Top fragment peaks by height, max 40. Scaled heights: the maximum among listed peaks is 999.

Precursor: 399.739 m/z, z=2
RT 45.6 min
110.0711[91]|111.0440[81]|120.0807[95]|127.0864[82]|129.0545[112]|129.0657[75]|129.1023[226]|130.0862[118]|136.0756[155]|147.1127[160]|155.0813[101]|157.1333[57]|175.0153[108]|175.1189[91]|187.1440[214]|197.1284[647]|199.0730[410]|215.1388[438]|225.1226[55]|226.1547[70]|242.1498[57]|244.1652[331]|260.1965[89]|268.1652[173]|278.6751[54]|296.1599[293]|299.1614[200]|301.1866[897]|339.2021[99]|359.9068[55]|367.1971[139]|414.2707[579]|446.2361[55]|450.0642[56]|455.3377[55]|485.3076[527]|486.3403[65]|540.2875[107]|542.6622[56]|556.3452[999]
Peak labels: 147.1127 is y1 | 244.1652 is y2 | 301.1866 is y3 | 414.2707 is y4 | 485.3076 is y5 | 556.3452 is y6 | 278.6751 is y6++ | 129.1023 is y1-H2O | 130.0862 is y1-NH3 | 226.1547 is y2-H2O | 225.1226 is b2-H2O | 296.1599 is b3-H2O | 367.1971 is b4-H2O | 215.1388 is a2 | 127.0864 is internal-GP-CO | 155.0813 is internal-GP | 242.1498 is internal-ALG | 268.1652 is internal-LGP | 339.2021 is internal-ALGP
Match: ELAALGPK (confidence 0.99)
Modified residues: none | Theoretical neutral mass: 797.4647 Da | Explained intensity: 65% | Cleavages seen: 6 of 7 | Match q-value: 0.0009 | Neutral mass: 797.463 Da

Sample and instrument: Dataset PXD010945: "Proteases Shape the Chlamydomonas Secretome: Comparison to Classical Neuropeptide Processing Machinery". Sample organism: Chlamydomonas reinhardtii. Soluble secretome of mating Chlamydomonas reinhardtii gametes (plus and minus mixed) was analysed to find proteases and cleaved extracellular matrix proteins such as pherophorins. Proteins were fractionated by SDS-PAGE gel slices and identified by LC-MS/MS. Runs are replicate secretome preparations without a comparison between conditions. The peptides result from digestion with trypsin. MS used: Orbitrap Fusion.